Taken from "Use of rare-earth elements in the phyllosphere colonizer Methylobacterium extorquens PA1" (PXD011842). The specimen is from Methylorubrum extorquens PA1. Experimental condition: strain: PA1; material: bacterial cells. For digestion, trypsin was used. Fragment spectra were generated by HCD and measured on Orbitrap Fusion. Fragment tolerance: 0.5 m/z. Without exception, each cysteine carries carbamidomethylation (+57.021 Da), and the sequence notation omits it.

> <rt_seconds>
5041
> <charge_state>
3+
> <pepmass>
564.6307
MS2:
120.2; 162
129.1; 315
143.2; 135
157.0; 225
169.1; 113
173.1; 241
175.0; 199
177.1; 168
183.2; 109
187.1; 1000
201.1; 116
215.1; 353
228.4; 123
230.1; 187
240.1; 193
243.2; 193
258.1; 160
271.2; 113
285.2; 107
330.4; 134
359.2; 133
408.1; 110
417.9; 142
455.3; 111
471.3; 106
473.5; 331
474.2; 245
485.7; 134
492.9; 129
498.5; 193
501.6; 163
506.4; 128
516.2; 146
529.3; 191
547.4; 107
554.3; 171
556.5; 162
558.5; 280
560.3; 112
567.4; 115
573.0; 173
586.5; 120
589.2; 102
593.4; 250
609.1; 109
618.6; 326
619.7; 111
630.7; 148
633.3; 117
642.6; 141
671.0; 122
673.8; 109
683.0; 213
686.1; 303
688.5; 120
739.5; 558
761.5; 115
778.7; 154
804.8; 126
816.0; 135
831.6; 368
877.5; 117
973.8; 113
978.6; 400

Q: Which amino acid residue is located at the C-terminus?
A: R (arginine).

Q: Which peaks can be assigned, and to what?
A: 120.2 immonium F, 175.0 y1, 187.1 a2, 215.1 b2, 359.2 y3, 455.3 y4-H2O, 473.5 y4, 586.5 y5 or b5, 618.6 y11++, 683.0 y12++, 739.5 y13++, 831.6 y8, 978.6 y9

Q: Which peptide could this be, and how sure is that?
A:
* DVLEEKFGGMLNALR (99%)

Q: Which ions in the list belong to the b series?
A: b2.

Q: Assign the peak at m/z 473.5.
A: m/z 473.5 = y4; the last 4 residues (NALR), charge 1+.

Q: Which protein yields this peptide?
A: Aspartate--tRNA(Asp/Asn) ligase (aspS, B7KN33), residues 522 to 536.